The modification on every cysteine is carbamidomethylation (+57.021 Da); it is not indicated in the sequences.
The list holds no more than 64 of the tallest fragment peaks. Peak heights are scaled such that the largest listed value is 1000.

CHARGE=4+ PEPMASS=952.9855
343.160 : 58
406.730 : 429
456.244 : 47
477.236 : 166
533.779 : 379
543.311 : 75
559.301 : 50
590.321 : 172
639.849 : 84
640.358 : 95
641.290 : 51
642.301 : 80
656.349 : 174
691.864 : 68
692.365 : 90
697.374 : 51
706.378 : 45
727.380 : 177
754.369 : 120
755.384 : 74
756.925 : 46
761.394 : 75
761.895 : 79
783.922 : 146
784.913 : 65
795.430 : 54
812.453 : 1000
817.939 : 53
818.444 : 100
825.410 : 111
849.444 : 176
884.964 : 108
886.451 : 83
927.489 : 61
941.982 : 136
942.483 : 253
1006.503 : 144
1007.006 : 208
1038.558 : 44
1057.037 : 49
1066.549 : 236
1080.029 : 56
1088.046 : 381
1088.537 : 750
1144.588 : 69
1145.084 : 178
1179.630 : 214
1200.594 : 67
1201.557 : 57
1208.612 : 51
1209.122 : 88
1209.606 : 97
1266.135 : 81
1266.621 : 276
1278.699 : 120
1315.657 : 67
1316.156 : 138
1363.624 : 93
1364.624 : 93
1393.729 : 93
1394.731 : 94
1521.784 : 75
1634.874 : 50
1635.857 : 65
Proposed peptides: {"EREPELAQLLVDQIYENAMIAAGLVDDPRPMVGR": "99%"}
Modifications: none
Elemental formula: C165H270N46O53S2
Calculated monoisotopic mass: 3807.9288 Da
Error: -4.2 ppm
Intensity explained: 76%
Bond coverage: 21 of 33
Neutral mass: 3807.913 Da
Stretches of unproven order: E1-E5, G23-D26, P28-R29, P30-R34
Fragment ions: {"y5": 559.301, "y7": 812.453, "y7 2+": 406.730, "y8": 927.489, "y12 2+": 656.349, "y13 2+": 691.864, "y14 2+": 727.380, "y15 2+": 783.922, "y16 2+": 849.444, "y17 2+": 884.964, "y18 2+": 941.982, "y19 2+": 1006.503, "y20 2+": 1088.046, "y21 2+": 1144.588, "y22 2+": 1208.612, "y23 2+": 1266.135, "y24 2+": 1315.657, "b5": 641.290, "b6": 754.369, "b7": 825.410, "b8 2+": 477.236, "b9": 1066.549, "b9 2+": 533.779, "b10": 1179.630, "b10 2+": 590.321, "b11": 1278.699, "b11 2+": 639.849, "b12": 1393.729, "b12 2+": 697.374, "b13": 1521.784, "b13 2+": 761.394, "b14": 1634.874, "b14 2+": 817.939, "y7-NH3": 795.430, "a9": 1038.558, "int. VDQ": 343.160, "int. LVDQ": 456.244, "y13 2+ isotope": 692.365, "b13 2+ isotope": 761.895, "b14 2+ isotope": 818.444, "y18 2+ isotope": 942.483, "y19 2+ isotope": 1007.006, "y21 2+ isotope": 1145.084, "y22 2+ isotope": 1209.122, "y24 2+ isotope": 1316.156, "b12 isotope": 1394.731}

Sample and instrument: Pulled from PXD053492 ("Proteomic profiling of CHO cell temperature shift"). Sample: Cricetulus griseus. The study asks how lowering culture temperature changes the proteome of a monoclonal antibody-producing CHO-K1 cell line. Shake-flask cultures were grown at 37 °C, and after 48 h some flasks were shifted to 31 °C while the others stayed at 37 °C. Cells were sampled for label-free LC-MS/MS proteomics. Experimental condition: strain: CHO-K1 (monoclonal antibody producing); material: cells; medium: SFM-II; treatment: 37 °C (no shift). Digestion: trypsin. Data were collected with HCD fragmentation on Orbitrap Eclipse.